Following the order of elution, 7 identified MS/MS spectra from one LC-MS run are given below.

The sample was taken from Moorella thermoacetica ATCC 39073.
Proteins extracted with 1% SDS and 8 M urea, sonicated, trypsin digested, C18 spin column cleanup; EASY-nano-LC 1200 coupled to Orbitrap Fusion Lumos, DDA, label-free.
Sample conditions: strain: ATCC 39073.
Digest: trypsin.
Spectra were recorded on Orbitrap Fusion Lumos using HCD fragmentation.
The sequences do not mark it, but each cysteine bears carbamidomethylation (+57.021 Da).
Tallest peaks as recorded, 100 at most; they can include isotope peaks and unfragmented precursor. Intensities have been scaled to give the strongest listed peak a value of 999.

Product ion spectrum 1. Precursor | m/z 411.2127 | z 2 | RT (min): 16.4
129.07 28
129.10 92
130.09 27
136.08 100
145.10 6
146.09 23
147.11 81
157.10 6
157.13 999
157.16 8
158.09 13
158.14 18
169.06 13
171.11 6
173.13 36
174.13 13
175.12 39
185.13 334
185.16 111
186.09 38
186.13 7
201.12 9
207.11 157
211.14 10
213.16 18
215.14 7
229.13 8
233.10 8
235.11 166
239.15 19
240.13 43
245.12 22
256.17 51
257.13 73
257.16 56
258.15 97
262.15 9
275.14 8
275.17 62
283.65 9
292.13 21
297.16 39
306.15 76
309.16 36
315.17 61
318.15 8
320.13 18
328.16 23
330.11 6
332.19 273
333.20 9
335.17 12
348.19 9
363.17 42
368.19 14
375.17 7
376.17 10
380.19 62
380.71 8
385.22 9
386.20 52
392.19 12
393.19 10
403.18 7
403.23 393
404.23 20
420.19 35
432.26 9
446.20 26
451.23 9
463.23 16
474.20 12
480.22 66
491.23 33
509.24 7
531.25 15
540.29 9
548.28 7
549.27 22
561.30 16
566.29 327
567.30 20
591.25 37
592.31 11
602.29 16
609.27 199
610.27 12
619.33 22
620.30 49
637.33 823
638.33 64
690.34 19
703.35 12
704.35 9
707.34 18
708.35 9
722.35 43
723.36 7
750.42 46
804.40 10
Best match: VIESMSR 90%
Mods: none
Intensity explained: 10%
Fragment matches:
158.09,y1-NH3
175.12,y1
185.16,a2
213.16,b2
245.12,y2-NH3
262.15,y2
376.17,y3-NH3
393.19,y3
480.22,y4
591.25,y5-H2O
609.27,y5
610.27,y5 iso1
722.35,y6
Apparently also in the isolation window: ALAYAGQK/2 at m/z 411.23, with y1 147.11, b2 185.13, b3 256.17, y2 275.17, y3 332.19, y4 403.23, y5 566.29, y6 637.33, y7 750.42

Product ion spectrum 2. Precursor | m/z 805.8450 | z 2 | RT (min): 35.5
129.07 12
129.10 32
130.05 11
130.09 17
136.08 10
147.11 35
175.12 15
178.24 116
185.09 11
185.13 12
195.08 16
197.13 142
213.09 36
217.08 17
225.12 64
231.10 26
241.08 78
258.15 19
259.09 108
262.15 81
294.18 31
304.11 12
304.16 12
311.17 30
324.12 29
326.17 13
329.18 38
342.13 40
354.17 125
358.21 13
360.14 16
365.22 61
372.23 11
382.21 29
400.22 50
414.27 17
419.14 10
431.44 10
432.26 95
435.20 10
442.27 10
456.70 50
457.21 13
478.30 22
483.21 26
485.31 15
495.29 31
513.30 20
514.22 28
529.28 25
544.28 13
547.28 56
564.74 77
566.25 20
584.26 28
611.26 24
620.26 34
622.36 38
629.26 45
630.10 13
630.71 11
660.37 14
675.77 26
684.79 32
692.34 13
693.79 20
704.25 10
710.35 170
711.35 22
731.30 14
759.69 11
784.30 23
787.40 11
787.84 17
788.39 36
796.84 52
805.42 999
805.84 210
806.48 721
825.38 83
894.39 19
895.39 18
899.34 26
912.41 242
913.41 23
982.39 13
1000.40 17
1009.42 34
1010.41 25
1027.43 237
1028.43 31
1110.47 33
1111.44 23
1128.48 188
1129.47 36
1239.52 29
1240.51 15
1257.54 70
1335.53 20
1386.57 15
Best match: (pyro)-QIEETDSDYDREK 99%
Mods: cyclisation to pyroglutamate on the N-terminus
Intensity explained: 50%
Fragment matches:
129.10,y1-H2O
130.09,y1-NH3
136.08,immonium Y
147.11,y1
197.13,a2
213.09,internal ET-H2O
217.08,internal TD
225.12,b2
231.10,internal ET
241.08,internal EE-H2O
258.15,y2-H2O
259.09,internal EE
304.11,internal TDS
326.17,a3
342.13,internal EET-H2O
354.17,b3
360.14,internal EET
432.26,y3
435.20,internal YDR
456.70,y7++
483.21,b4
514.22,y8++
529.28,y4-H2O
547.28,y4
564.74,y9++
566.25,b5-H2O
584.26,b5
620.26,y10-H2O++
629.26,y10++
684.79,y11-H2O++
692.34,y5-H2O
693.79,y11++
710.35,y5
711.35,y5 iso1
796.84,precursor-H2O++
805.84,precursor++
825.38,y6
894.39,y7-H2O
895.39,y7-H2O iso1
912.41,y7
913.41,y7 iso1
1009.42,y8-H2O
1010.41,y8-NH3
1027.43,y8
1028.43,y8 iso1
1110.47,y9-H2O
1128.48,y9
1239.52,y10-H2O
1257.54,y10
1335.53,b11
1386.57,y11

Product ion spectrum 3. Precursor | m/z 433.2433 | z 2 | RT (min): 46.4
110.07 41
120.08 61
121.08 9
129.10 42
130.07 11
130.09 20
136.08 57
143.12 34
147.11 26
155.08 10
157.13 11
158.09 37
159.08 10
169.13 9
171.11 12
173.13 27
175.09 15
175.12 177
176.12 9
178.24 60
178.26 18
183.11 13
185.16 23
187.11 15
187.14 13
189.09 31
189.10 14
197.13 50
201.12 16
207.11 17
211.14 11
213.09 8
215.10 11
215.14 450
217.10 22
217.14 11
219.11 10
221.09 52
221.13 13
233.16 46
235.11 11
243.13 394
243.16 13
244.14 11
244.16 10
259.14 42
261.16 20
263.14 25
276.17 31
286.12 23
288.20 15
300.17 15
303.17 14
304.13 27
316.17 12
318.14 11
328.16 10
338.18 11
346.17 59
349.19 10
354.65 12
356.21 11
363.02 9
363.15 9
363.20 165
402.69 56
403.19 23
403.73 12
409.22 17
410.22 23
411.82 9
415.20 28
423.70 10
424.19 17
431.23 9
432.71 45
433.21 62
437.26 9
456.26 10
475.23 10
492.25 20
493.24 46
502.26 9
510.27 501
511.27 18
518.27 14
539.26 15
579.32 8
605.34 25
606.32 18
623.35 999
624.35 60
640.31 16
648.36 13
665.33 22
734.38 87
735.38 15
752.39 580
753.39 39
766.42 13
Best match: IEIFSTR 99%
Mods: none
Intensity explained: 74%
Fragment matches:
120.08,immonium F
121.08,immonium F iso1
158.09,y1-NH3
175.12,y1
176.12,y1 iso1
189.09,internal ST
207.11,internal FS-CO
215.14,a2
217.10,internal FS-H2O
233.16,internal IF-CO
235.11,internal FS
243.13,b2
244.14,b2 iso1
259.14,y2-NH3
261.16,internal IF
276.17,y2
303.17,y5-H2O++
346.17,y3-NH3
356.21,b3
363.20,y3
492.25,y4-H2O
493.24,y4-NH3
510.27,y4
511.27,y4 iso1
605.34,y5-H2O
606.32,y5-NH3
623.35,y5
624.35,y5 iso1
734.38,y6-H2O
752.39,y6

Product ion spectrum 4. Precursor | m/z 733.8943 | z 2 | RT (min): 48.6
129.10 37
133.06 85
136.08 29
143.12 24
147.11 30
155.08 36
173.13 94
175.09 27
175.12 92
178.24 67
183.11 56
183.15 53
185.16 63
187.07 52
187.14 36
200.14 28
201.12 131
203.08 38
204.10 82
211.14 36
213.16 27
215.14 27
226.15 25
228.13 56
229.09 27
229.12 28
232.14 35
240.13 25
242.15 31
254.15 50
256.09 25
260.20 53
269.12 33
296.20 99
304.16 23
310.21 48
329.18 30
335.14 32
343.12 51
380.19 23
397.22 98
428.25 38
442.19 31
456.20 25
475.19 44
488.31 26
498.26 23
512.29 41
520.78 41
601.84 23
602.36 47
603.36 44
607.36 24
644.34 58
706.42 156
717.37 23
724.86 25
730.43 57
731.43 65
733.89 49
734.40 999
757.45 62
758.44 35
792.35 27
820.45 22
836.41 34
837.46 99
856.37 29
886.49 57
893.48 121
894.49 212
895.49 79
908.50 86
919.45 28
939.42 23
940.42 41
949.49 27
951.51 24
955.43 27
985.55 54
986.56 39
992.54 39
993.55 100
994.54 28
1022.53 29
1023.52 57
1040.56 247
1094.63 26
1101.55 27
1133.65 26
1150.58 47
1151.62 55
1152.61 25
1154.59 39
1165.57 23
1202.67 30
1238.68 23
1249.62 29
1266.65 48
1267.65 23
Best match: NNPGVVEPATEVLK 90%
Mods: none
Intensity explained: 6%
Fragment matches:
129.10,y1-H2O
147.11,y1
229.09,b2
260.20,y2
488.31,y4
757.45,y7
886.49,y8
985.55,y9
1238.68,y12

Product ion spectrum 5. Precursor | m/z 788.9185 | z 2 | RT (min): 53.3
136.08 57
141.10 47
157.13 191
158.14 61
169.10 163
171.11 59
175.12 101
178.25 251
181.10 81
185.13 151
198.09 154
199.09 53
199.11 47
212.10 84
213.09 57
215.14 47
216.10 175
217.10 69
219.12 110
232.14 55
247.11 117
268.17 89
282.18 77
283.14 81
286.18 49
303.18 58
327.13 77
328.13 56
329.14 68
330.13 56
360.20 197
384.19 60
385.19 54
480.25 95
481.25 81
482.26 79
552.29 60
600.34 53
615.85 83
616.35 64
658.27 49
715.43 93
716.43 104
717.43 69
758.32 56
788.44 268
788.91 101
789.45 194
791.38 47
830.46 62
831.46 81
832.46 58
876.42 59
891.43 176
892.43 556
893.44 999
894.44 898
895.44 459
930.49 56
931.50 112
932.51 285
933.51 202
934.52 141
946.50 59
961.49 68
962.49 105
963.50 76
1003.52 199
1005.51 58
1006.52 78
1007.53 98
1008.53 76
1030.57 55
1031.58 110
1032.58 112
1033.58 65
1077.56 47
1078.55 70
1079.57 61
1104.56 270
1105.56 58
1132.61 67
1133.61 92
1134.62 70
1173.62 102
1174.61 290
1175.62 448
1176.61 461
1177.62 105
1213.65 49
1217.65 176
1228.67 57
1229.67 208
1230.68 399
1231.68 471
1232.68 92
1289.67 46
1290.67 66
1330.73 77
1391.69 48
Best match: M(ox)VLLTGGTSTPSALGR 90%
Mods: oxidation on M1
Intensity explained: 11%
Fragment matches:
175.12,y1
219.12,a2
232.14,y2
247.11,b2
360.20,b3
600.34,y6
946.50,y10
1003.52,y11
1104.56,y12
1105.56,y12 iso1
1217.65,y13
1330.73,y14

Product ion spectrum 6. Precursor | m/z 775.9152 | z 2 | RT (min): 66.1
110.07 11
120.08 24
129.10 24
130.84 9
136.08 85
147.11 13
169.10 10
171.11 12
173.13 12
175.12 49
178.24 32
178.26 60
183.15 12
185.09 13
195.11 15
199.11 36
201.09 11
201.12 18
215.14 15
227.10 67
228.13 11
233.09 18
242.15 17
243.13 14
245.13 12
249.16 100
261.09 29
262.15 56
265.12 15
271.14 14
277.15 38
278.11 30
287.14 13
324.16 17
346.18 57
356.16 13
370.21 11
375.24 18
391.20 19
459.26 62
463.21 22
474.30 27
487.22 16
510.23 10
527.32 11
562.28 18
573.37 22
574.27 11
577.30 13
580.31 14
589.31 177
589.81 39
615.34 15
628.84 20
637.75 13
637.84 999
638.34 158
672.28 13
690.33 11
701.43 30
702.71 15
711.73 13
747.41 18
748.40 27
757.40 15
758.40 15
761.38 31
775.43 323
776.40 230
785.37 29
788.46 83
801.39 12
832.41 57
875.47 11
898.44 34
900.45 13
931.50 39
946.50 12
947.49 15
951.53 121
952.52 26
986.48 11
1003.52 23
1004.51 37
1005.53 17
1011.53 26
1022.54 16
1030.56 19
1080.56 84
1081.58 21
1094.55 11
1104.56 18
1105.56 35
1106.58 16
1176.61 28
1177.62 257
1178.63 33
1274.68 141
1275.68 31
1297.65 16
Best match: YLPPEYSQVVISR 99%
Mods: none
Intensity explained: 60%
Fragment matches:
136.08,immonium Y
173.13,internal IS-CO
175.12,y1
195.11,internal PP
199.11,internal PE-CO
201.12,internal IS
227.10,internal PE
228.13,internal QV
245.13,y2-NH3
249.16,a2
262.15,y2
277.15,b2
324.16,internal PPE
375.24,y3
474.30,y4
487.22,internal PPEY
573.37,y5
580.31,y10-H2O++
589.31,y10++
589.81,y10++ iso1
628.84,y11-H2O++
637.84,y11++
638.34,y11++ iso1
701.43,y6
788.46,y7
951.53,y8
952.52,y8 iso1
1080.56,y9
1177.62,y10
1178.63,y10 iso1
1274.68,y11
1275.68,y11 iso1
Apparently also in the isolation window: FQSGDHIIITGQVVAAQVNSDK/3 at m/z 776.41, with y1 147.11, y4 463.21, y5 562.28, b6 672.28, y7 761.38, b8 898.44, b9 1011.53, y10 1030.56, b12 1297.65

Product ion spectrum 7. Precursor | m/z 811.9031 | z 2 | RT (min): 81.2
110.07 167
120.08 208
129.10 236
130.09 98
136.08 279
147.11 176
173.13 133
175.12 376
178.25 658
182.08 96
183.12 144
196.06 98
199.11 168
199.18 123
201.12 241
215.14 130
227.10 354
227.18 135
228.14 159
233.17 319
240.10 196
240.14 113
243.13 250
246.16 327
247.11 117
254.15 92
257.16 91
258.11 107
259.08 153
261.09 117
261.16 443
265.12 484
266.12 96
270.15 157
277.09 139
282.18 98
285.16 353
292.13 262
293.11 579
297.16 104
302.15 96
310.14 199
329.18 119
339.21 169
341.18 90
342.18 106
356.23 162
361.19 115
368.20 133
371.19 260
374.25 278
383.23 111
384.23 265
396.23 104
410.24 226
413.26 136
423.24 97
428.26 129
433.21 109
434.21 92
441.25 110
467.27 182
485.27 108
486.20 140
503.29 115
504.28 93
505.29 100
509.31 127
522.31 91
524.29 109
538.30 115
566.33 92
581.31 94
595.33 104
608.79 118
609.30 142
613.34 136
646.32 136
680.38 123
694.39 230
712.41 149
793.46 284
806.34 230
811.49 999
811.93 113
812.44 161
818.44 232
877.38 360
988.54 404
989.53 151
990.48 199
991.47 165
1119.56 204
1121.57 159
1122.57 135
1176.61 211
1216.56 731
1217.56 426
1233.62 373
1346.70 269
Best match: EM(ox)LGGMGINSIESLR 90%
Mods: oxidation on M2
Intensity explained: 12%
Fragment matches:
175.12,y1
259.08,b2-H2O
277.09,b2
486.20,b5-H2O
504.28,y4
818.44,y7
988.54,y9
1176.61,y11
1233.62,y12
1346.70,y13